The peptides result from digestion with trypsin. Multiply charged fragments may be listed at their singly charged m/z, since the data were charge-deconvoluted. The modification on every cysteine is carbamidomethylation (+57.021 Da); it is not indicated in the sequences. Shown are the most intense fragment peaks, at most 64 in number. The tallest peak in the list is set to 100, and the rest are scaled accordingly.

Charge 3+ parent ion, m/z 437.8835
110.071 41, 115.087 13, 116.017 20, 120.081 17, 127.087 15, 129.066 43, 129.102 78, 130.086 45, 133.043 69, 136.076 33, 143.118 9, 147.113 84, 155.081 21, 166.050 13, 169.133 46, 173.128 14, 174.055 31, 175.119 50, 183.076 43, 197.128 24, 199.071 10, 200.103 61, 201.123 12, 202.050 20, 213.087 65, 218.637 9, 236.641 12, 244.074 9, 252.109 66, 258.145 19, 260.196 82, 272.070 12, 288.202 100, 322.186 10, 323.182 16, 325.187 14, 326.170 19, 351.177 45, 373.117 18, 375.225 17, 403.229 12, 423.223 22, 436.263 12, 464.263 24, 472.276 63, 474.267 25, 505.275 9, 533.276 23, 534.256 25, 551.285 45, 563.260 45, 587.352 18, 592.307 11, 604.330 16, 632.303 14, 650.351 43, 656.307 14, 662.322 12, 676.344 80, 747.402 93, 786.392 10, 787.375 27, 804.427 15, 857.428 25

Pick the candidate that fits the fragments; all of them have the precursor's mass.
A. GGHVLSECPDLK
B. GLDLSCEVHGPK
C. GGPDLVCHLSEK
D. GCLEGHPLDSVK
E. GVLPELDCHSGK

Answer: A

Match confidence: confident, 99%
What each peak is: 110.071 Imm-H, 129.102 y1-H2O, 130.086 y1-NH3, 133.043 Imm-C(cam), 147.113 y1, 236.641 y4(2+), 252.109 b3, 260.196 y2, 323.182 a4, 326.170 internal PDL, 351.177 b4, 373.117 internal CPD, 375.225 y3, 436.263 a5, 464.263 b5, 472.276 y4, 632.303 y5, 662.322 b7-H2O